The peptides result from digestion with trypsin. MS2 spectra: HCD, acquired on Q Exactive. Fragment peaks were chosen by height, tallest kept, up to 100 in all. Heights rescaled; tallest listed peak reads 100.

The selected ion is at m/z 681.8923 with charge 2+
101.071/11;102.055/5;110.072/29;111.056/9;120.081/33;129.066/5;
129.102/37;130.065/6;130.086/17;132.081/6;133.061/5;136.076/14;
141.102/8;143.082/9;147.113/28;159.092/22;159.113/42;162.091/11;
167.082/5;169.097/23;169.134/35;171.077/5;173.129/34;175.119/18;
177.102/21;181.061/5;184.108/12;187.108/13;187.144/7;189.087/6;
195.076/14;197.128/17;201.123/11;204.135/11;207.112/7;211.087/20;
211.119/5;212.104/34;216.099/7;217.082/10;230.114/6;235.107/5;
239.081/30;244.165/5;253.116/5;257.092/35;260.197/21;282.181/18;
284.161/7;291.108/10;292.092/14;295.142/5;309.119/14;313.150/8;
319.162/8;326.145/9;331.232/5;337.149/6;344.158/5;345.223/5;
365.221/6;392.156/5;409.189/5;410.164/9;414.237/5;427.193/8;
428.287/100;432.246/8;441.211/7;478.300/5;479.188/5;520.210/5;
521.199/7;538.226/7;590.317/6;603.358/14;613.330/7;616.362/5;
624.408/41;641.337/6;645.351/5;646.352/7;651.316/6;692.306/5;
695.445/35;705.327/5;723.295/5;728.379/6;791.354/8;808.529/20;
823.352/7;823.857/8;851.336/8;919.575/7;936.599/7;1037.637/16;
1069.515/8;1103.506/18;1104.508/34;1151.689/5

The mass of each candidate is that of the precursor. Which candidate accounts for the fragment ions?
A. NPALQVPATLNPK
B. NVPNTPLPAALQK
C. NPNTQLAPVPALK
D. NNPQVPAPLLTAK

Candidate C: NPNTQLAPVPALK.

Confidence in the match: 0.99
Peak identities: {"y1": 147.113, "y2": 260.197, "y3": 331.232, "y4": 428.287, "y6": 624.408, "y7": 695.445, "y8": 808.529, "y9": 936.599, "y10": 1037.637, "y11": 1151.689, "b2": 212.104, "b3": 326.145, "b4": 427.193, "y1-H2O": 129.102, "y1-NH3": 130.086, "y12-NH3²⁺": 616.362, "b2-NH3": 195.076, "b3-NH3": 309.119, "b4-NH3": 410.164, "b5-NH3": 538.226, "b6-NH3": 651.316, "a2": 184.108, "LAP internal": 282.181, "PNT-H2O internal": 295.142, "PNT internal": 313.150, "NTQ internal": 344.158, "APVP internal": 365.221, "TQLA internal": 414.237, "PNTQ internal": 441.211, "PVPAL internal": 478.300, "Q immonium": 101.071}